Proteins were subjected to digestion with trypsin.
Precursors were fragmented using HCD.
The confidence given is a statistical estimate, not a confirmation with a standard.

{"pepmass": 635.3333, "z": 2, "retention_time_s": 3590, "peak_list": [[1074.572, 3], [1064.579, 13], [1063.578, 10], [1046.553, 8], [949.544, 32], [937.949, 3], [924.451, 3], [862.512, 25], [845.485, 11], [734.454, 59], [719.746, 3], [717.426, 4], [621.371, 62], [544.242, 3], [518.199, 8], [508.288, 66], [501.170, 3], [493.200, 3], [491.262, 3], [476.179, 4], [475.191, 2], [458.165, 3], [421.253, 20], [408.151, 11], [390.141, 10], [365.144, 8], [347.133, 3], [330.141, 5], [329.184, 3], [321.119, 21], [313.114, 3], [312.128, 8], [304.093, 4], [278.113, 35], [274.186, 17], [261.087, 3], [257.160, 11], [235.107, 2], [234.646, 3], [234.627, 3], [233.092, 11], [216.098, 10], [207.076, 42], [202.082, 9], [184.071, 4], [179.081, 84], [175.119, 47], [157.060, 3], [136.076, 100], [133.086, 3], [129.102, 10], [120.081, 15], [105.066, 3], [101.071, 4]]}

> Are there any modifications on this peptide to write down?
Yes, the peptide has carbamylation on the N-terminus.

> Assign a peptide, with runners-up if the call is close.
* (carb)-YNSQLLSFVR [0.99]

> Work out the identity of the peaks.
136.08 = Y immonium, 179.08 = a(1), 508.29 = y(4), 621.37 = y(5), 734.45 = y(6), 175.12 = y(1), 207.08 = b(1), 949.54 = y(8), 862.51 = y(7), 321.12 = b(2), 421.25 = y(3), 274.19 = y(2), 120.08 = F immonium, 1064.58 = y(9) iso1, 408.15 = b(3), 845.49 = y(7)-NH3, 257.16 = y(2)-NH3, 216.10 = SQ internal, 1063.58 = y(9), 390.14 = b(3)-H2O, 202.08 = NS internal, 1046.55 = y(9)-NH3, 312.13 = NSQ-H2O internal, 518.20 = b(4)-H2O, 330.14 = NSQ internal, 304.09 = b(2)-NH3, 717.43 = y(6)-NH3, 101.07 = Q immonium, 184.07 = NS-H2O internal, 329.18 = SQL internal, 491.26 = y(4)-NH3, 235.11 = SF internal